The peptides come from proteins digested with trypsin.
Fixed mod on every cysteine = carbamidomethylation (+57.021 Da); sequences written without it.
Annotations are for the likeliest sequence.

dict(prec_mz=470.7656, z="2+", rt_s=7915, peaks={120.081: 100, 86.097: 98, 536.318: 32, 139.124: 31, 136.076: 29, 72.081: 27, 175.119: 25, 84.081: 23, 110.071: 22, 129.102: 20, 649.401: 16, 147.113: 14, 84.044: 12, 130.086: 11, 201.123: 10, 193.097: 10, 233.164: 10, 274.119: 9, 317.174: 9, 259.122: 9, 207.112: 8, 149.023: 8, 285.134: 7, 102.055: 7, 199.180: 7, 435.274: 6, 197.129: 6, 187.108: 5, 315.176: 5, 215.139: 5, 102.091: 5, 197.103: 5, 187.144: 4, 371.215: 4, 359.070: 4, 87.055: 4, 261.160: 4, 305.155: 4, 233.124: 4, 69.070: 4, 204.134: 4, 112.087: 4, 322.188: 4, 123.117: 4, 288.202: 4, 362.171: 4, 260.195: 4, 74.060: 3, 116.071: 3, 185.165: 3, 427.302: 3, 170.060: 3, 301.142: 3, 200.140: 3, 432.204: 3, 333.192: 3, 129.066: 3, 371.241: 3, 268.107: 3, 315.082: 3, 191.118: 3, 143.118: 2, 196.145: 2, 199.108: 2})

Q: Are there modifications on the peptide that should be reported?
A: No, nothing to report.

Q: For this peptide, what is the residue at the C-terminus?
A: Arginine, i.e. R.

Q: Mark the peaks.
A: 120.081 = Imm-F, 86.097 = Imm-L/I, 536.318 = y4, 175.119 = y1, 649.401 = y5, 233.164 = internal FL-CO, 274.119 = b3-H2O, 435.274 = y3, 197.129 = internal LT-H2O, 215.139 = internal LT, 187.144 = internal LT-CO, 261.160 = internal FL, 112.087 = Imm-R-NH3, 322.188 = y2, 74.060 = Imm-T

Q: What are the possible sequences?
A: GSFLTLFR, 99%